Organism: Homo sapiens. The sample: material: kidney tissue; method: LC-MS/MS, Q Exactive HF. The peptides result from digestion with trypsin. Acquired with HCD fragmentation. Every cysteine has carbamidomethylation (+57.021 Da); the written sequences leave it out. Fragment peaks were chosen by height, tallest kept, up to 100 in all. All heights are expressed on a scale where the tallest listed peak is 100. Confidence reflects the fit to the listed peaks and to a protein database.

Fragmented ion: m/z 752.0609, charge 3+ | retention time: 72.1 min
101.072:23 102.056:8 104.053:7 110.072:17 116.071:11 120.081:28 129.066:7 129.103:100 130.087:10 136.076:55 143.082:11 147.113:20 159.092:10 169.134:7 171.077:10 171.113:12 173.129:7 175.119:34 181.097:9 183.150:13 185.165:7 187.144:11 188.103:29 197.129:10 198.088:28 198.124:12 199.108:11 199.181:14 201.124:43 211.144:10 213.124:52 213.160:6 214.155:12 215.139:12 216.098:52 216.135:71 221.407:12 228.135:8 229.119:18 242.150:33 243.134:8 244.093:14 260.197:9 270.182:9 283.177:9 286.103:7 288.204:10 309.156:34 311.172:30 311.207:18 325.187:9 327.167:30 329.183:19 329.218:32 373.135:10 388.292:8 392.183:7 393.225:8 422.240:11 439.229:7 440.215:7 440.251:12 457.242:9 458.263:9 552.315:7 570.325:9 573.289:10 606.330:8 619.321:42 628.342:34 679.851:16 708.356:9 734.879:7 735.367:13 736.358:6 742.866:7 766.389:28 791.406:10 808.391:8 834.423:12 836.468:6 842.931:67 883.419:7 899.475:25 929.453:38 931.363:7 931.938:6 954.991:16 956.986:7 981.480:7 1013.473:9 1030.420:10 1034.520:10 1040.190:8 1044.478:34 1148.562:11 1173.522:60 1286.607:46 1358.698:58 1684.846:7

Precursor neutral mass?
Multiplying (m/z − 1.00728) by 3 gives a neutral mass of 2253.161 Da.

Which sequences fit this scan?
1. NTIQLPTQPLNSEEWDKLK	firm

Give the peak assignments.
mz,ion
129.10,y1-18
842.93,y14^2
1358.70,y11
216.10,b2
309.16,internal PTQ-18
327.17,internal PTQ
311.17,b3-18
188.10,a2
198.09,b2-18
899.48,y15^2
101.07,immonium Q
147.11,y1
329.18,b3
679.85,y11^2
954.99,y16-17^2
735.37,y12-17^2
834.42,y14-17^2
440.25,internal QLPT
1148.56,y9
1034.52,y8
159.09,immonium W
130.09,y1-17
260.20,y2
325.19,internal PLN
457.24,b4
570.33,b5
388.29,y3
102.06,immonium E
1684.85,y14
734.88,y12-18^2
552.32,b5-18
440.22,b4-17
439.23,b4-18

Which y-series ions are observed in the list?
y1, y2, y3, y8, y9, y11, y14 and y15.

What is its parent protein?
Mitochondrial ribonuclease P catalytic subunit (PRORP, O15091), residues 110 to 128.

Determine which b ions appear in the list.
b2, b3, b4 and b5.